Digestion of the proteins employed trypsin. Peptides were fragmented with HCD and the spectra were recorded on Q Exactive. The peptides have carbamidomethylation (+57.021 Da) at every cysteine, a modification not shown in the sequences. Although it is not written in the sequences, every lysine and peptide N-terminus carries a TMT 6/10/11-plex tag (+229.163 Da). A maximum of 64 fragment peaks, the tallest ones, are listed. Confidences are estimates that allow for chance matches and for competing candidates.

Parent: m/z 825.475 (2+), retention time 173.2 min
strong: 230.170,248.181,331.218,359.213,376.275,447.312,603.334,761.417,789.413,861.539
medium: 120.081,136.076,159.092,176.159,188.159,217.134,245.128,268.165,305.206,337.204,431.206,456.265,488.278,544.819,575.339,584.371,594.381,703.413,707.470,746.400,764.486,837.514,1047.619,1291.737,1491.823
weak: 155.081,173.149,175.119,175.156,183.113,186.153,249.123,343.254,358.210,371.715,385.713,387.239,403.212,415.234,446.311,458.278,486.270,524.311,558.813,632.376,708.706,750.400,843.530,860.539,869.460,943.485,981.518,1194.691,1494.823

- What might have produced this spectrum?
  EPFWPGLFAK [0.99]

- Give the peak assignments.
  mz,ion
861.539,y6
230.170,cleaved tag
359.213,b1
331.218,a1
376.275,y1
603.334,b3
761.417,a4
447.312,y2
789.413,b4
594.381,y3
1291.737,y9
245.128,int(PF)
575.339,a3
120.081,Imm-F
159.092,Imm-W
456.265,b2
764.486,y5
1047.619,y7
217.134,int(PF-CO)
707.470,y4
268.165,int(PGL)
431.206,int(PFW)
155.081,int(PG)
486.270,int(PGLFA)
415.234,int(PGLF)
943.485,b6
524.311,y7²⁺
1194.691,y8

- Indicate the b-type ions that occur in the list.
  b1, b2, b3, b4 and b6.

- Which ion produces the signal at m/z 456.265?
  The signal at m/z 456.265 corresponds to b2, namely the first 2 residues (EP), charge 1+.